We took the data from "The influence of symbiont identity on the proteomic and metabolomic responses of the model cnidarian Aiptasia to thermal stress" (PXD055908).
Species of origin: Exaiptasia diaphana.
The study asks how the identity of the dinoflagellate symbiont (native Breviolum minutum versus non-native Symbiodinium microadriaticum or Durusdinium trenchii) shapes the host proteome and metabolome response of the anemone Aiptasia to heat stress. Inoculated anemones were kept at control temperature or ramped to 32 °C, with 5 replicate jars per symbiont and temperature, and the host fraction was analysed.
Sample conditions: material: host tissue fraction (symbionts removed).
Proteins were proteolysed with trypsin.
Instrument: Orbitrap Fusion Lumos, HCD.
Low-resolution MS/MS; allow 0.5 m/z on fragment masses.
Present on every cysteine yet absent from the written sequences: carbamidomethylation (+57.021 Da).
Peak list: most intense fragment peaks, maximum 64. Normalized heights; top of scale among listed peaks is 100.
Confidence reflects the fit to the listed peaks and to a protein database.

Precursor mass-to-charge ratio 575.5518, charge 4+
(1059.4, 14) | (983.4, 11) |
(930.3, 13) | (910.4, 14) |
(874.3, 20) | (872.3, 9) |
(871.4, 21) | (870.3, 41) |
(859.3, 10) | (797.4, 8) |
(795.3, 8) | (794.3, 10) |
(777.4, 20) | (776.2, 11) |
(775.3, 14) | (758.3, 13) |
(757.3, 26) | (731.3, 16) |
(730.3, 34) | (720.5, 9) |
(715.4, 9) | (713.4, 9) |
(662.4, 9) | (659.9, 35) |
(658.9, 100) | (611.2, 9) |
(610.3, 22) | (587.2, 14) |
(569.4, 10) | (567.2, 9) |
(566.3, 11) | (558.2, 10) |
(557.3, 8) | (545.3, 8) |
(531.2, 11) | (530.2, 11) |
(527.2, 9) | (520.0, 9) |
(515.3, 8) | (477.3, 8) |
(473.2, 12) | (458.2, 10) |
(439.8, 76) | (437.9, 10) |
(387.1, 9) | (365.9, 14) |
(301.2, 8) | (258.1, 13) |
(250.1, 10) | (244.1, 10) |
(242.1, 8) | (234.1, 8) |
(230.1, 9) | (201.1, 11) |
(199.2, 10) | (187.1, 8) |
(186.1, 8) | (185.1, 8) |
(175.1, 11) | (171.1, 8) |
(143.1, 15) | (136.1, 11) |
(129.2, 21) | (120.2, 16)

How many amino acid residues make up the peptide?
It has 20 residues.

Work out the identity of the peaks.
175.1 -> y1, 258.1 -> b5^2, 439.8 -> y11^3, 473.2 -> y4, 477.3 -> y12^3, 530.2 -> y9^2, 610.3 -> y10^2 or b6-H2O, 658.9 -> y11^2, 715.4 -> y12^2, 730.3 -> y6, 731.3 -> y6+i, 757.3 -> b7, 758.3 -> b7+i, 859.3 -> y7, 870.3 -> b8, 871.4 -> b8+i, 930.3 -> y8, 983.4 -> b9, 1059.4 -> y9

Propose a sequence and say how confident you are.
GKLSELEIIPCEAEPCGLKR
Assignment confidence: almost certain, 99%
Other possibilities: none in contention

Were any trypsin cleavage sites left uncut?
2 in total, after K2 and K19.

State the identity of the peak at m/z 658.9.
Peak at m/z 658.9, assigned y11^2: the last 11 residues (PCEAEPCGLKR), charge 2+.

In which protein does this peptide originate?
MD-2-related lipid-recognition domain-containing protein (A0A913X050), residues 33 to 52; number of other genes with the same peptide: 1.